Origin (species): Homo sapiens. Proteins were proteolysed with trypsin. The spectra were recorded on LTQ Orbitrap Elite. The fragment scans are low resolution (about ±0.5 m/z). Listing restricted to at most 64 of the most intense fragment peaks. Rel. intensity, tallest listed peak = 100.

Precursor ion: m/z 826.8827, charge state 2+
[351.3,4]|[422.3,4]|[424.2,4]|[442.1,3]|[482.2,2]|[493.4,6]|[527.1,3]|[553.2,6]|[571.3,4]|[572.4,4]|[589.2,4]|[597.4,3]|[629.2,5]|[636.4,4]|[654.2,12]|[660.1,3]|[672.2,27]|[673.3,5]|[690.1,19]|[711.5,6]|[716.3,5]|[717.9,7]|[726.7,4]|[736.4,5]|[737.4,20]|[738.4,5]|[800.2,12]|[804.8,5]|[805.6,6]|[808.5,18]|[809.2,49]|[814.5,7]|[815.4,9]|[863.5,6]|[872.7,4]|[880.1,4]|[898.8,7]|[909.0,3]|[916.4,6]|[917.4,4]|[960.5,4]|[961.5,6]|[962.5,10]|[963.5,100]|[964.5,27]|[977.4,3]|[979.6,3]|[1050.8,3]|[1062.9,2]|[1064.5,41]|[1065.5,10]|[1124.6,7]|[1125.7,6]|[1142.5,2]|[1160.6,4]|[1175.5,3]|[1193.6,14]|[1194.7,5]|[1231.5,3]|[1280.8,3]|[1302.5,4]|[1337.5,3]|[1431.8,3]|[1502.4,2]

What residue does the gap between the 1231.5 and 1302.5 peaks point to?
The distance between the peaks is 71.0, which fits the residue mass of alanine (A), 71.0.

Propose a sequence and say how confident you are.
EADGSETPEPFAAEAK(+4)
P(correct): 0.99

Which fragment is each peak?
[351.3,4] [y3+]|[422.3,4] [y4+]|[424.2,4] [?]|[442.1,3] [b5-H2O+]|[482.2,2] [y9++]|[493.4,6] [?]|[527.1,3] [?]|[553.2,6] [?]|[571.3,4] [b6-H2O+]|[572.4,4] [?]|[589.2,4] [b6+]|[597.4,3] [y11++]|[629.2,5] [?]|[636.4,4] [?]|[654.2,12] [?]|[660.1,3] [?]|[672.2,27] [b7-H2O+]|[673.3,5] [b7-H2O+ iso1]|[690.1,19] [b7+]|[711.5,6] [?]|[716.3,5] [?]|[717.9,7] [?]|[726.7,4] [?]|[736.4,5] [?]|[737.4,20] [y7+]|[738.4,5] [y7+ iso1]|[800.2,12] [?]|[804.8,5] [?]|[805.6,6] [?]|[808.5,18] [?]|[809.2,49] [?]|[814.5,7] [?]|[815.4,9] [?]|[863.5,6] [?]|[872.7,4] [?]|[880.1,4] [?]|[898.8,7] [?]|[909.0,3] [?]|[916.4,6] [b9+]|[917.4,4] [b9+ iso1]|[960.5,4] [?]|[961.5,6] [?]|[962.5,10] [?]|[963.5,100] [y9+]|[964.5,27] [y9+ iso1]|[977.4,3] [?]|[979.6,3] [?]|[1050.8,3] [?]|[1062.9,2] [?]|[1064.5,41] [y10+]|[1065.5,10] [y10+ iso1]|[1124.6,7] [?]|[1125.7,6] [?]|[1142.5,2] [b11-H2O+]|[1160.6,4] [b11+]|[1175.5,3] [y11-H2O+]|[1193.6,14] [y11+]|[1194.7,5] [y11+ iso1]|[1231.5,3] [b12+]|[1280.8,3] [?]|[1302.5,4] [b13+]|[1337.5,3] [?]|[1431.8,3] [?]|[1502.4,2] [?]